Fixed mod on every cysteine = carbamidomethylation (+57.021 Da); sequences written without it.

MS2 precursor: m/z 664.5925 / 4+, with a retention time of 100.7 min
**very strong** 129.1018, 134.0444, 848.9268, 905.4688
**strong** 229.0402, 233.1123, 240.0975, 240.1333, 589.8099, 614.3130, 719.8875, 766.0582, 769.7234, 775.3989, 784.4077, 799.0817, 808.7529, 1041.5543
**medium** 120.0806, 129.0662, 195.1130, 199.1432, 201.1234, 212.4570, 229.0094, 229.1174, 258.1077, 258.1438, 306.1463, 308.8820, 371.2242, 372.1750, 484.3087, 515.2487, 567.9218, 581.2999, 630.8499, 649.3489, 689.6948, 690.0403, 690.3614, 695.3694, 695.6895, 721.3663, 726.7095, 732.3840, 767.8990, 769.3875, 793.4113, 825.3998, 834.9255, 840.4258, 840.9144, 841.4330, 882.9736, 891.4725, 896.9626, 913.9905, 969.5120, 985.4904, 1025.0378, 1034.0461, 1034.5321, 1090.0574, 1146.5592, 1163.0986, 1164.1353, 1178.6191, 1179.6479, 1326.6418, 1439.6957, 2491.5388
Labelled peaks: 120.08 imm. F, 134.04 y1, 199.14 VV internal, 201.12 LS internal, 229.12 EV internal, 233.11 y2, 240.10 EQ-H2O internal, 240.13 b2-H2O, 258.11 EQ internal, 258.14 b2, 371.22 b3, 372.18 LEE internal, 484.31 b4, 581.30 b10-NH3^2, 589.81 b10^2, 689.69 b17^3, 695.37 b6-NH3, 719.89 b12^2, 732.38 b18^3, 775.40 b19^3, 784.41 b13^2, 841.43 b7, 848.93 b14^2, 896.96 b15-NH3^2, 905.47 b15^2, 969.51 b16^2, 1025.04 b17-H2O^2, 1034.05 b17^2, 1041.55 b9, 1178.62 b10
Candidate: KELINNELSHFLEEIKEQEVVD (99%)
Modifications: none
Monoisotopic mass: 2654.3439 Da
Share of listed intensity explained: 57%
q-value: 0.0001
Protein match: Protein S100-B (S100B, P04271)
Residues whose order the peaks leave open: K1-E2, N5-E7, L8-S9, F11-L12

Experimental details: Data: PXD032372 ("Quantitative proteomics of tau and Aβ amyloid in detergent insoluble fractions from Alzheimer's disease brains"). In terms of species, the sample is from Homo sapiens. The sample: material: frontal cortex; clinical group: Alzheimer's disease. The protease here was Lys-N. Fragmentation: HCD; instrument: Orbitrap Eclipse.